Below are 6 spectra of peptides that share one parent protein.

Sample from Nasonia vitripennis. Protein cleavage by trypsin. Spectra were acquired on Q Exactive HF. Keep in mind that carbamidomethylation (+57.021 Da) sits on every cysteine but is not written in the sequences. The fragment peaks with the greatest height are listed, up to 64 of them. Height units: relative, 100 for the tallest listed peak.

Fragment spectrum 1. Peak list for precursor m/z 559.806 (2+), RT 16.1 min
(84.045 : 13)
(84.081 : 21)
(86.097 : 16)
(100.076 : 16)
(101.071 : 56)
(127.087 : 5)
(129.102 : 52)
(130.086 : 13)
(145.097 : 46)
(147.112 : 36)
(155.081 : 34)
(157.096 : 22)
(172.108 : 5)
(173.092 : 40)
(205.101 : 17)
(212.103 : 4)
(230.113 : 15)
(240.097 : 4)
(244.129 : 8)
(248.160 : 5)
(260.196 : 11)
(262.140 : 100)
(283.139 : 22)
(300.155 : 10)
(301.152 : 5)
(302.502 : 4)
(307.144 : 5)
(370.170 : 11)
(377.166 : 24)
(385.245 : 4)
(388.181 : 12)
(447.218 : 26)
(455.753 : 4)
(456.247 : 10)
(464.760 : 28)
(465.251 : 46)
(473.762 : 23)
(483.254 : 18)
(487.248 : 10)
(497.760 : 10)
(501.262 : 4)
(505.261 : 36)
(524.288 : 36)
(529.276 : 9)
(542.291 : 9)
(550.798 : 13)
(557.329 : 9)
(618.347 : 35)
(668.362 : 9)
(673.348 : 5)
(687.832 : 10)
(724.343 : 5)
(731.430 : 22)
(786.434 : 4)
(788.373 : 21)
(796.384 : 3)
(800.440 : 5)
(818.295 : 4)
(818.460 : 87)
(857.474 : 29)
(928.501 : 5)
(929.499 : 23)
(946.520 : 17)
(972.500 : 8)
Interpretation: ATQSLIKDDK
Confidence: 0.99
Not ruled out: -
Assignments: Imm-Q-NH3 (84.045); Imm-K-NH3 (84.081); Imm-L/I (86.097); Imm-Q (101.071); y1-H2O (129.102); y1-NH3 (130.086); a2 (145.097); y1 (147.112); b2-H2O (155.081); b2 (173.092); int. TQ-H2O (212.103); int. TQ (230.113); y2-H2O (244.129); y2 (262.140); b3-H2O (283.139); b3 (301.152); b4-H2O (370.170); y3 (377.166); b4 (388.181); y8-H2O^2 (464.760); y8-NH3^2 (465.251); y8^2 (473.762); b5-H2O (483.254); y4-H2O (487.248); b5 (501.262); y4 (505.261); y9^2 (524.288); p-H2O^2 (550.798); y5 (618.347); y6 (731.430); y7 (818.460); b8 (857.474); y8-H2O (928.501); y8-NH3 (929.499); y8 (946.520); b9 (972.500)

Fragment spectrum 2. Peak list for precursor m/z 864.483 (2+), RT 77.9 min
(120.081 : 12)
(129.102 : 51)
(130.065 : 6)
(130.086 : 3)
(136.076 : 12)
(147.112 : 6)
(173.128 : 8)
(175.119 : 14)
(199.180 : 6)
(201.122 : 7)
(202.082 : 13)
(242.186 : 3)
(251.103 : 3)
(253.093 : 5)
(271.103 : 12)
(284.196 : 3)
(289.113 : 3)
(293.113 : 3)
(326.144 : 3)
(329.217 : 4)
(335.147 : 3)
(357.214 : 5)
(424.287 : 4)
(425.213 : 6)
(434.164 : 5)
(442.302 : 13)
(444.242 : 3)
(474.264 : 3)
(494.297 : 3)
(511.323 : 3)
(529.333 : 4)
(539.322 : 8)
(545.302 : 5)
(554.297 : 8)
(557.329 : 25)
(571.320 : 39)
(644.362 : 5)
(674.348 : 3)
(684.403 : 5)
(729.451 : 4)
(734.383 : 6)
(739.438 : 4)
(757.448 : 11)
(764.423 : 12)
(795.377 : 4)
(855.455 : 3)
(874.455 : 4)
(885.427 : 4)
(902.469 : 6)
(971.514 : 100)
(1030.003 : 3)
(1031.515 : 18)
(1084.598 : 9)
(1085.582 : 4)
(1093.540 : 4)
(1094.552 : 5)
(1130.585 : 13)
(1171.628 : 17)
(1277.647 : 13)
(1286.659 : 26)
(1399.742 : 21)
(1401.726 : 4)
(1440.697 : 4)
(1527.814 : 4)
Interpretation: SIKLDSIPSIEAALDR
Confidence: 0.99
Not ruled out: -
Assignments: a2 (173.128); y1 (175.119); b2 (201.122); int. IK (242.186); b3 (329.217); int. KLD (357.214); b4-H2O (424.287); b4 (442.302); int. KLDS (444.242); y4 (474.264); a5 (529.333); b5-H2O (539.322); y5 (545.302); b5 (557.329); b6 (644.362); y6 (674.348); a7 (729.451); b7-H2O (739.438); b7 (757.448); y14^2 (764.423); y8 (874.455); y9 (971.514); y10 (1084.598); y11 (1171.628); y12 (1286.659); y13 (1399.742)

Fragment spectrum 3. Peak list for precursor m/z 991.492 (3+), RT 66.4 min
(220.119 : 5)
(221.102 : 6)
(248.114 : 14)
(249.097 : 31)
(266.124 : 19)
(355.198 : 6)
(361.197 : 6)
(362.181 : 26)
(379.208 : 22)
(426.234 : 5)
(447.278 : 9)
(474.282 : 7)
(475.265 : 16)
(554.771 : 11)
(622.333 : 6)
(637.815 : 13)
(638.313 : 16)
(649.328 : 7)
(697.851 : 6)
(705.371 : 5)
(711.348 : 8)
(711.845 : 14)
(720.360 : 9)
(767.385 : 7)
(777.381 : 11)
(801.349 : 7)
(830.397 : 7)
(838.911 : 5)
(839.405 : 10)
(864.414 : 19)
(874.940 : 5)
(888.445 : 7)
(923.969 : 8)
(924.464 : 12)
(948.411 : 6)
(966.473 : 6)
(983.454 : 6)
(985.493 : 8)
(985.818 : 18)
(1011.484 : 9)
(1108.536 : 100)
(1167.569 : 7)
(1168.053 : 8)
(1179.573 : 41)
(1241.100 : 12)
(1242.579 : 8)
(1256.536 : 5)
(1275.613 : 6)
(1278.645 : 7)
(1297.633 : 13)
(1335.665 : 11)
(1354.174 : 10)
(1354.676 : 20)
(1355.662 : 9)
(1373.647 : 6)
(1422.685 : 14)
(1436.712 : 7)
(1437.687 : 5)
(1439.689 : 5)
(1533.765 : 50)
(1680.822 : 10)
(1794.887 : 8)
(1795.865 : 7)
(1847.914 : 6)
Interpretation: QHLIFTAETHNFPTGVAPFSGATTGTGGR
Confidence: 0.99
Not ruled out: -
Assignments: b2-H2O (248.114); b2-NH3 (249.097); b2 (266.124); int. PTGV (355.198); b3-H2O (361.197); b3-NH3 (362.181); b3 (379.208); int. PTGVA (426.234); b4-H2O (474.282); b4-NH3 (475.265); y12^2 (554.771); b5-NH3 (622.333); b11-H2O^2 (637.815); b11-NH3^2 (638.313); y7 (649.328); b12-H2O^2 (711.348); b12-NH3^2 (711.845); y8 (720.360); y17^2 (767.385); y9 (777.381); b15-H2O^2 (838.911); b15-NH3^2 (839.405); y10 (864.414); b16-H2O^2 (888.445); b17-H2O^2 (923.969); b17-NH3^2 (924.464); y20^2 (966.473); p-H2O^3 (985.493); p-NH3^3 (985.818); y11 (1011.484); y12 (1108.536); y24^2 (1167.569); y13 (1179.573); y25^2 (1241.100); b11-NH3 (1275.613); y14 (1278.645); y26^2 (1297.633); y15 (1335.665); y27^2 (1354.174); y27^2 M+1 (1354.676); y16 (1436.712); b12 (1439.689); y17 (1533.765); y18 (1680.822); y19 (1794.887); b17-NH3 (1847.914)

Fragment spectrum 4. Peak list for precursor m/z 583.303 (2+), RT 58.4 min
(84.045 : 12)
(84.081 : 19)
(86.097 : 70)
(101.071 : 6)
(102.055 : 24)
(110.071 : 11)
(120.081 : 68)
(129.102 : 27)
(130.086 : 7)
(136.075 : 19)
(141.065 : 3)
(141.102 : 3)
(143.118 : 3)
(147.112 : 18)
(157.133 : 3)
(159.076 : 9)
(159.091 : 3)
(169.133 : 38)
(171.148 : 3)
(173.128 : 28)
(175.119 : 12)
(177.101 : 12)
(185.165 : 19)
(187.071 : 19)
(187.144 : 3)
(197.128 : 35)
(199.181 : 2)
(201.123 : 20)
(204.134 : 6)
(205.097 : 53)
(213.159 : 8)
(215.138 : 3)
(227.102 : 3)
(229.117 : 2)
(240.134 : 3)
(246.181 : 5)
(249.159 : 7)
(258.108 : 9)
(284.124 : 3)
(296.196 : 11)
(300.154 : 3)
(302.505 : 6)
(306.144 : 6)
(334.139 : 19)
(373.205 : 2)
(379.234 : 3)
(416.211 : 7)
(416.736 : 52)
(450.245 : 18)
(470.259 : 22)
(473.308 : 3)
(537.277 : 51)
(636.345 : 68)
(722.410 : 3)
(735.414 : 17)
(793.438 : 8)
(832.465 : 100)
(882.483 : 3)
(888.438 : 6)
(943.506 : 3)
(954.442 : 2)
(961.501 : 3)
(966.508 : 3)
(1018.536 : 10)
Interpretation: FGEPVVSGFAR
Confidence: 0.99
Not ruled out: -
Assignments: Imm-E-H2O (84.045); Imm-E (102.055); Imm-F (120.081); int. GE-CO (159.076); int. PV-CO (169.133); y1 (175.119); a2 (177.101); int. GE (187.071); int. PV (197.128); b2 (205.097); int. EP (227.102); int. GEP (284.124); int. PVV (296.196); a3 (306.144); b3 (334.139); y8^2 (416.736); y4 (450.245); y5 (537.277); y6 (636.345); y7 (735.414); y8 (832.465); y9-H2O (943.506); y9 (961.501); y10 (1018.536)

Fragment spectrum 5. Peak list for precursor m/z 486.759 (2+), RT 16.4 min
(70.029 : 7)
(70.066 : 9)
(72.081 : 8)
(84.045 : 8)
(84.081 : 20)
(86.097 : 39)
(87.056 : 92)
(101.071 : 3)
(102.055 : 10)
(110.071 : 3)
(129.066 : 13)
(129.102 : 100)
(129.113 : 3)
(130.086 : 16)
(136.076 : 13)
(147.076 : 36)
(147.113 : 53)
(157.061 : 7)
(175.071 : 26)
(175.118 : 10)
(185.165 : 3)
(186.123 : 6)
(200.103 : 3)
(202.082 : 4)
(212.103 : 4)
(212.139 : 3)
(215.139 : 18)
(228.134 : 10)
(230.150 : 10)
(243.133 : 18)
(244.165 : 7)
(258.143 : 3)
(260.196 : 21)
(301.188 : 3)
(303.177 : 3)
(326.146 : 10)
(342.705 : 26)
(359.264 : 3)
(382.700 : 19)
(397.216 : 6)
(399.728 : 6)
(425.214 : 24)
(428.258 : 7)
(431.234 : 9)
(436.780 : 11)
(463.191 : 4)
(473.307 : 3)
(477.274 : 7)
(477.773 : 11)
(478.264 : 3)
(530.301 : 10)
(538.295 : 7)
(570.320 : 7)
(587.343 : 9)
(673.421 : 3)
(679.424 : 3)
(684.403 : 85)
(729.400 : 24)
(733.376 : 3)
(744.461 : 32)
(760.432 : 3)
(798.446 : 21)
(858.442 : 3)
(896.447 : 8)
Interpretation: SSNPNNVIK
Confidence: 0.99
Not ruled out: -
Assignments: Imm-P (70.066); Imm-V (72.081); Imm-K-NH3 (84.081); Imm-L/I (86.097); Imm-N (87.056); y1-H2O (129.102); y1-NH3 (130.086); a2 (147.076); y1 (147.113); b2-H2O (157.061); b2 (175.071); y2 (260.196); int. NPN (326.146); y6^2 (342.705); y3 (359.264); y7^2 (399.728); int. PNNV (425.214); y4 (473.307); int. PNNVI (538.295); y5-NH3 (570.320); y6 (684.403); y7 (798.446)

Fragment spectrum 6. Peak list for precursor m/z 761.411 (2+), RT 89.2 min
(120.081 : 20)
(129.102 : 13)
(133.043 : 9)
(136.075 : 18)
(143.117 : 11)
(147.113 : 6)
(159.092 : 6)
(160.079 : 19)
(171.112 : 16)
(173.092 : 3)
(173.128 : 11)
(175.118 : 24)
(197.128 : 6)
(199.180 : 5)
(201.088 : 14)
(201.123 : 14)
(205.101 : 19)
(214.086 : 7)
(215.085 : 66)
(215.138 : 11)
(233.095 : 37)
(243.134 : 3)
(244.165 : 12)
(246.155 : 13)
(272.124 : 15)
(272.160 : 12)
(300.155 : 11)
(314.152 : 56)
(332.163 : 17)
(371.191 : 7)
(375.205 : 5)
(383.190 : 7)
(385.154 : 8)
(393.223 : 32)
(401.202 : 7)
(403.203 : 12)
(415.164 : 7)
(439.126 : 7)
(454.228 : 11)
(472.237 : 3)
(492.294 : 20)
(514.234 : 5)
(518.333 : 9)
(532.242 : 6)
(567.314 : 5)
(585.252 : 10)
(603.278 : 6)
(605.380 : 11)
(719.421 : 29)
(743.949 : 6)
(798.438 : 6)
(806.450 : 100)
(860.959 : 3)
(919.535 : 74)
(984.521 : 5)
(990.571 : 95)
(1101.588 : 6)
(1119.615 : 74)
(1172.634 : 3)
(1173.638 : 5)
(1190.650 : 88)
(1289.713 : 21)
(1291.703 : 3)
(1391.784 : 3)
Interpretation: MTVAEALSNLVFAR
Confidence: 0.99
Not ruled out: -
Assignments: Imm-F (120.081); int. VA-CO (143.117); int. VA (171.112); int. AE-CO (173.092); int. TV-CO (173.128); y1 (175.118); int. AE (201.088); int. TV (201.123); a2 (205.101); b2-H2O (215.085); b2 (233.095); y2 (246.155); int. AEA (272.124); int. TVA (272.160); int. VAE (300.155); b3-H2O (314.152); b3 (332.163); int. VAEA (371.191); a4 (375.205); y3 (393.223); int. TVAE (401.202); b4 (403.203); y4 (492.294); b5-H2O (514.234); b5 (532.242); b6 (603.278); y5 (605.380); y6 (719.421); y7 (806.450); y8 (919.535); y9 (990.571); y10 (1119.615); y11-H2O (1172.634); y11 (1190.650); y12 (1289.713)

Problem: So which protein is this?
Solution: Phosphoribosylformylglycinamidine synthase (A0A7M7QV66).

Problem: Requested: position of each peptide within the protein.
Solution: SSNPNNVIK (254-262), QHLIFTAETHNFPTGVAPFSGATTGTGGR (296-324), FGEPVVSGFAR (394-404), SIKLDSIPSIEAALDR (649-664), MTVAEALSNLVFAR (739-752), ATQSLIKDDK (894-903).

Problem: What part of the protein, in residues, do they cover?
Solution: Coverage = 89/1324 residues = 7%.